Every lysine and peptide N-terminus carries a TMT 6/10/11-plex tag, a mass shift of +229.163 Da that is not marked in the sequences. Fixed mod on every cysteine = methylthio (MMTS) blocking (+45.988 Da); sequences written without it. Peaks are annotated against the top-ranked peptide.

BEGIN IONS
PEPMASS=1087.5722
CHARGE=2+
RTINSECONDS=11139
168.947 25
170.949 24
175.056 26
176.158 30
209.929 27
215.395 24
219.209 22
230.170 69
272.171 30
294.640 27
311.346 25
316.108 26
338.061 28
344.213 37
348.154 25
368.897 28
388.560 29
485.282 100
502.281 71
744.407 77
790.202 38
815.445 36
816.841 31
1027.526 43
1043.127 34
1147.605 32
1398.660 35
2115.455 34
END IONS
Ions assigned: 230.170 -> whole tag, 272.171 -> y2, 344.213 -> b1, 485.282 -> y4, 502.281 -> b3, 744.407 -> b5, 815.445 -> b6, 1027.526 -> b8, 1147.605 -> y10
Ranked matches:
1. NTGIEAPDYLATVDVNPR | highly likely, 90%
Calculated mass: 2173.1218 Da
Precursor mass error: +3.7 ppm
Cleavages seen: 7 of 17
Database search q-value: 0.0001
Measured neutral mass: 2173.130 Da

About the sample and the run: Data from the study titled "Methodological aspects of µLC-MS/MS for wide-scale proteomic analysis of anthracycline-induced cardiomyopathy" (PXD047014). Organism: Oryctolagus cuniculus. Proteins were subjected to digestion with trypsin. Which instrument and fragmentation? Q Exactive and HCD.